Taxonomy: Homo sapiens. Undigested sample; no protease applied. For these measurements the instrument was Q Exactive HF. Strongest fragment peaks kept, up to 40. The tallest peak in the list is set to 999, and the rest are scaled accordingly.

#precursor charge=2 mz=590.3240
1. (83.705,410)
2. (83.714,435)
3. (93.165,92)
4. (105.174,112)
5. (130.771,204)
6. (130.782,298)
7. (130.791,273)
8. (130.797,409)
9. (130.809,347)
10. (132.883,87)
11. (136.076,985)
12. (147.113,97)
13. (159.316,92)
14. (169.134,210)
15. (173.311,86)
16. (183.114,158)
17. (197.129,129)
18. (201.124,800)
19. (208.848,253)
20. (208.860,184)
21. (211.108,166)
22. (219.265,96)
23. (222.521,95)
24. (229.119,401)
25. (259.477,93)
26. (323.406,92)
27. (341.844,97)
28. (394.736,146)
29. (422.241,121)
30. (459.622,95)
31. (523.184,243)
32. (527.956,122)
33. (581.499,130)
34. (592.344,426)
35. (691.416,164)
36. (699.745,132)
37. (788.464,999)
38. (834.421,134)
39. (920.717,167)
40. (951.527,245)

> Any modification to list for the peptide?
Negative.

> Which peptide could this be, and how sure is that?
EVYPVGIFQK (confident, 99%)

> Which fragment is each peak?
y7 (788.464) | imm. Y (136.076) | a2 (201.124) | y5 (592.344) | b2 (229.119) | y8 (951.527) | PV-CO internal (169.134) | b2-H2O (211.108) | y6 (691.416) | y7^2+ (394.736) | PV internal (197.129) | y3 (422.241) | y1 (147.113)

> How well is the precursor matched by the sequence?
With a calculated m/z of 590.3241, the error comes to -0.1 ppm.